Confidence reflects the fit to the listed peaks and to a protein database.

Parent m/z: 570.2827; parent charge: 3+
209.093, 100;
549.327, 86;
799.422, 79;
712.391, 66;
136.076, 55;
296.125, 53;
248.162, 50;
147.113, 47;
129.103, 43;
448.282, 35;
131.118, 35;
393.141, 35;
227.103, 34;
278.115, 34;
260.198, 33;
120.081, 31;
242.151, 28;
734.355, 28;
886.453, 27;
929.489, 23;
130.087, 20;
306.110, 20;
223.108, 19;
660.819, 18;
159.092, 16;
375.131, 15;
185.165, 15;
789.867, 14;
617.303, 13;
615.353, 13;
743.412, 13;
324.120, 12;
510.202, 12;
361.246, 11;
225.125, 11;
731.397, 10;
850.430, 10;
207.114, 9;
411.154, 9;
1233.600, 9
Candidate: LQFSSDDGKENIDLK
Reliability: 90%
Not ruled out: n/a
Calculated monoisotopic mass: 1707.8315 Da
Error: -3.1 ppm
Bonds covered: 6 of 14
Protein: Isocitrate dehydrogenase [NADP] (IDP3, P53982)
Protein positions: 154-168
Residues whose order the peaks leave open: L1-Q2, S5-K9, E10-D13
Peaks accounted for:
m/z 120.081: F immonium
m/z 129.103: y1-H2O
m/z 130.087: y1-NH3
m/z 147.113: y1
m/z 225.125: b2-NH3
m/z 242.151: b2
m/z 260.198: y2
m/z 617.303: y11++
m/z 660.819: y12++
m/z 731.397: y6
m/z 734.355: y13++
m/z 789.867: y14-NH3++
m/z 1233.600: y11

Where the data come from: Species: Saccharomyces cerevisiae. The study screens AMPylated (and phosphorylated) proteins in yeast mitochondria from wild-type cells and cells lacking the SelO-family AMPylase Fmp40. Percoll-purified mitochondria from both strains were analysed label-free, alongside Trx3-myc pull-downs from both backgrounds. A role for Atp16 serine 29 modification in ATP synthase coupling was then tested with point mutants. Cleaved with trypsin.